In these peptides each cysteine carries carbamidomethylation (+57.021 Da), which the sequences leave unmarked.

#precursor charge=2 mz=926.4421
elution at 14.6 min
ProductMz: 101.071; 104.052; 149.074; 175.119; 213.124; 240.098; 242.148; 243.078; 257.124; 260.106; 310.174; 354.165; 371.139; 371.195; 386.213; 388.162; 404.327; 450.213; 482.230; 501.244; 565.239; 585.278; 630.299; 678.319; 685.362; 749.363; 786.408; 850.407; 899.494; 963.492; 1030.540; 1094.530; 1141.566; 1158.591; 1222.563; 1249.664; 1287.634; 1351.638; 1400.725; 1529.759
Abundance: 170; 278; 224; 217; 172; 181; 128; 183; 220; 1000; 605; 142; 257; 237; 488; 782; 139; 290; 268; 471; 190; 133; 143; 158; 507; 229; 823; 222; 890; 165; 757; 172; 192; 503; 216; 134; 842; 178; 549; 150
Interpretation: MQQLEQMLTALDQM[+15.9949]R
Estimated confidence: 0.99
Formula: C75H130N22O26S3 | Calculated mass: 1850.8689 Da | Precursor error: +0.4 ppm | Bonds covered: 12 of 14 | Order taken from the database: M1-Q2, Q13-M14
Peak assignments: 101.07 -> imm. Q | 104.05 -> imm. M | 175.12 -> y(1) | 242.15 -> int(QL) | 243.08 -> b(2)-NH3 | 257.12 -> int(QQ) | 260.11 -> b(2) | 371.14 -> b(3)-NH3 | 371.20 -> int(QLE) | 386.21 -> y(3)-CH4SO | 388.16 -> b(3) | 450.21 -> y(3) | 501.24 -> b(4) | 565.24 -> y(4) | 630.30 -> b(5) | 678.32 -> y(5) | 685.36 -> y(6)-CH4SO | 749.36 -> y(6) | 786.41 -> y(7)-CH4SO | 850.41 -> y(7) | 899.49 -> y(8)-CH4SO | 963.49 -> y(8) | 1030.54 -> y(9)-CH4SO | 1094.53 -> y(9) | 1158.59 -> y(10)-CH4SO | 1287.63 -> b(11) | 1351.64 -> y(11) | 1400.73 -> y(12)-CH4SO

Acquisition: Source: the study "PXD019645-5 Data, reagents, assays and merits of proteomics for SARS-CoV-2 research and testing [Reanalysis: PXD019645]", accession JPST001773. Protease: trypsin. The instrument was Orbitrap Fusion Lumos.